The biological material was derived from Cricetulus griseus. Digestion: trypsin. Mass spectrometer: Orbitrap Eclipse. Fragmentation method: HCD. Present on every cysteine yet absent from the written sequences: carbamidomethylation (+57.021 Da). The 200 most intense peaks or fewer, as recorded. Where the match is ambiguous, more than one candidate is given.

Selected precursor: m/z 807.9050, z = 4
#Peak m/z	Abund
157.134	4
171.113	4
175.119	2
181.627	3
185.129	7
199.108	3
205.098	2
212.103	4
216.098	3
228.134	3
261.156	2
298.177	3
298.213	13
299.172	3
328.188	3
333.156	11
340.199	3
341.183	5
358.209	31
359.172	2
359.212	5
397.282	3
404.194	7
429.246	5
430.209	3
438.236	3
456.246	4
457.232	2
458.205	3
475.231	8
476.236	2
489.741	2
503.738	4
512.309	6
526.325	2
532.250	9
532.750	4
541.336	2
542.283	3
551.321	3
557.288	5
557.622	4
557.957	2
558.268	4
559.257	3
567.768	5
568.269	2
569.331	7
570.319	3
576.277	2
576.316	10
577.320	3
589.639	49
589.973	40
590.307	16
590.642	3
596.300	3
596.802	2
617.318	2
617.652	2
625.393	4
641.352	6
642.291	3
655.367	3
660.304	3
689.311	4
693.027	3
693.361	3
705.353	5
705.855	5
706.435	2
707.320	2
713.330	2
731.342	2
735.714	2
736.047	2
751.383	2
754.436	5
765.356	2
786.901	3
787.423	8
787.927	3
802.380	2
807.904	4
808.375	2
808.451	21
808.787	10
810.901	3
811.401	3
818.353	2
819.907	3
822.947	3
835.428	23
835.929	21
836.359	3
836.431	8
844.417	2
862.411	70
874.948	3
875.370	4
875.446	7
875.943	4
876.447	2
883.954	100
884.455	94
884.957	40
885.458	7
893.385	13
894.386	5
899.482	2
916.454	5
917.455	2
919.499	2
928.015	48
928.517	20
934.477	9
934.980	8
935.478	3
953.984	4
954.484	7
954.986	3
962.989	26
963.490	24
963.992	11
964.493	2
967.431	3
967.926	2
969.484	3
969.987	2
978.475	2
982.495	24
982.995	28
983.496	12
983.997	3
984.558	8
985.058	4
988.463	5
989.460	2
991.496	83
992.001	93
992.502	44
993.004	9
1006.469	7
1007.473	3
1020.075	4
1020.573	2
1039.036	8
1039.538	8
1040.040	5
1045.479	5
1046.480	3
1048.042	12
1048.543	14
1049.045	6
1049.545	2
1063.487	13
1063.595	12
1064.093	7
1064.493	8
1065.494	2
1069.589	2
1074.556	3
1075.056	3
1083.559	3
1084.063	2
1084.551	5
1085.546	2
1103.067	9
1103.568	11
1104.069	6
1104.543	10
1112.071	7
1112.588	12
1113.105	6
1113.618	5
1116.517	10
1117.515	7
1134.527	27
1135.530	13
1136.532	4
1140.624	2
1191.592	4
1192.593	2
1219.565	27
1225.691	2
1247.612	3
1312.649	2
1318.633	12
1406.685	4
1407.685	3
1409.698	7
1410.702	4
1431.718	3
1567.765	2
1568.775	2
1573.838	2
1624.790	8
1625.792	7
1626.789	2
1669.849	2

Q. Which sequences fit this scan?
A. FGQAATMEGIGAIGGTPPAFNRPAPGADFAPNK
Assignment confidence: 99%
Alternatives: none

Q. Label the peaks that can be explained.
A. 171.113 internal GI, 199.108 internal TP, 205.098 b2, 212.103 internal PN, 216.098 internal GGT, 228.134 internal GIG, 261.156 y2, 299.172 internal GIGA, 333.156 b3, 340.199 y3-H2O, 341.183 y3-NH3, 358.209 y3, 359.212 y3 13C, 404.194 b4, 429.246 y4, 430.209 internal PAFN, 458.205 b5-NH3, 475.231 b5, 476.236 b5 13C, 557.288 y16 3+, 557.622 y16 3+ 13C, 557.957 y16 3+ 13C2, 558.268 b6-H2O, 559.257 b6-NH3, 576.277 b6, 576.316 y5, 577.320 y5 13C, 589.639 y17 3+, 589.973 y17 3+ 13C, 590.307 y17 3+ 13C2, 590.642 y17 3+ 13C3, 689.311 b7-H2O, 707.320 b7, 751.383 y14 2+, 786.901 y15 2+, 802.380 y8-NH3, 807.904 parent 4+, 818.353 b8-H2O, 835.428 y16 2+, 835.929 y16 2+ 13C, 836.359 b8, 836.431 y16 2+ 13C2, 874.948 y17-H2O 2+, 875.370 b9-H2O, 875.446 y17-NH3 2+, 875.943 y17-NH3 2+ 13C, 876.447 y17-NH3 2+ 13C2, 883.954 y17 2+, 884.455 y17 2+ 13C, 884.957 y17 2+ 13C2, 885.458 y17 2+ 13C3, 893.385 b9, 894.386 b9 13C, 916.454 y9, 917.455 y9 13C, 934.477 y18 2+, 934.980 y18 2+ 13C, 935.478 y18 2+ 13C2, 953.984 y19-H2O 2+, 954.484 y19-NH3 2+, 954.986 y19-NH3 2+ 13C, 962.989 y19 2+, 963.490 y19 2+ 13C, 963.992 y19 2+ 13C2, 964.493 y19 2+ 13C3, 969.484 y10-H2O, 978.475 a10, 982.495 y20-H2O 2+, 982.995 y20-H2O 2+ 13C, 983.496 y20-H2O 2+ 13C2, 983.997 y20-H2O 2+ 13C3, 988.463 b10-H2O, 989.460 b10-H2O 13C, 991.496 y20 2+, 992.001 y20 2+ 13C, 992.502 y20 2+ 13C2, 993.004 y20 2+ 13C3, 1006.469 b10, 1007.473 b10 13C, 1039.036 y21-H2O 2+, 1039.538 y21-H2O 2+ 13C, 1040.040 y21-H2O 2+ 13C2, 1045.479 b11-H2O, 1046.480 b11-H2O 13C, 1048.042 y21 2+, 1048.543 y21 2+ 13C, 1049.045 y21 2+ 13C2, 1049.545 y21 2+ 13C3, 1063.487 b11, 1064.493 b11 13C, 1065.494 b11 13C2, 1074.556 y22-H2O 2+, 1075.056 y22-H2O 2+ 13C, 1083.559 y22 2+, 1084.063 y22 2+ 13C, 1084.551 y11, 1085.546 y11 13C, 1103.067 y23-H2O 2+, 1103.568 y23-H2O 2+ 13C, 1104.069 y23-H2O 2+ 13C2, 1112.071 y23 2+, 1116.517 b12-H2O, 1117.515 b12-H2O 13C, 1134.527 b12, 1135.530 b12 13C, 1136.532 b12 13C2, 1247.612 b13, 1318.633 b28-NH3 2+, 1669.849 y16
Probable second peptide in the scan: AILVDLEPGTMDSVR [z=2] - 175.119 y1, 185.129 b2, 298.213 b3, 397.282 b4, 512.309 b5, 625.393 b6, 754.436 b7, 765.356 y7, 862.411 y8, 1104.543 y10, 1219.565 y11, 1431.718 y13